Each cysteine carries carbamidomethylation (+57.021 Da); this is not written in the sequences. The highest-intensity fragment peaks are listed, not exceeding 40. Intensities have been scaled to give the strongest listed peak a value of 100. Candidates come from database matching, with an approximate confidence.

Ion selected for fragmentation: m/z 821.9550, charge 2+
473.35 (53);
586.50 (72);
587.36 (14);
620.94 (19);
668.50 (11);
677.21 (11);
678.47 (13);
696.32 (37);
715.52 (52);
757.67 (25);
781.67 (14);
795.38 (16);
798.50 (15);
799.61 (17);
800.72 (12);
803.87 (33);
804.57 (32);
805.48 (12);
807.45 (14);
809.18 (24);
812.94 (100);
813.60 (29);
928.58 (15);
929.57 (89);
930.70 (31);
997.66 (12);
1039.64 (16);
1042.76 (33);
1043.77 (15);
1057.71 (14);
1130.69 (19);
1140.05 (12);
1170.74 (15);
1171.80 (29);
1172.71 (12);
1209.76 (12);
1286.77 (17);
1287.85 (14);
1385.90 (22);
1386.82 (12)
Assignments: 473.35: y4 | 586.50: y5 | 587.36: y5 M+1 | 715.52: y6 | 757.67: y13 2+ | 798.50: y7-H2O | 799.61: y7-NH3 or a7 | 812.94: p-H2O 2+ | 928.58: b8 | 929.57: y8 | 930.70: y8 M+1 | 1039.64: b9-H2O | 1042.76: y9 | 1043.77: y9 M+1 | 1057.71: b9 | 1170.74: b10 | 1171.80: y10 | 1172.71: y10 M+1 | 1209.76: b11-H2O | 1286.77: y11 | 1287.85: y11 M+1 | 1385.90: y12 | 1386.82: y12 M+1
Leading candidate: EKVDEILTELGIQR (prob. 99%)
Modified residues: none | Cleavages seen: 9 of 13 | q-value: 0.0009 | Protein: ABC2 type transporter superfamily protein (ACA1_113820, L8H6F0) | Position in protein: 216-229 | Protein's organism: Acanthamoeba castellanii

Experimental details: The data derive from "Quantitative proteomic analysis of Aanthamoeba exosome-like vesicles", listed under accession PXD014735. Sample origin: Acanthamoeba castellanii. The study characterises extracellular vesicles released by the free-living amoeba Acanthamoeba castellanii and tests their effects on host cells. Vesicles purified from culture supernatant were profiled by label-free LC-MS/MS proteomics in a single run. Sample details: strain: ATCC 30010; material: extracellular vesicles from culture supernatant; medium: PYG medium (proteose peptone yeast extract glucose); extract: exosome-like vesicle protein, trypsin digest, desalted. Protease: trypsin. Run on LTQ Orbitrap, fragmented with CID. Fragment masses are of low resolution, good to about 0.5 m/z.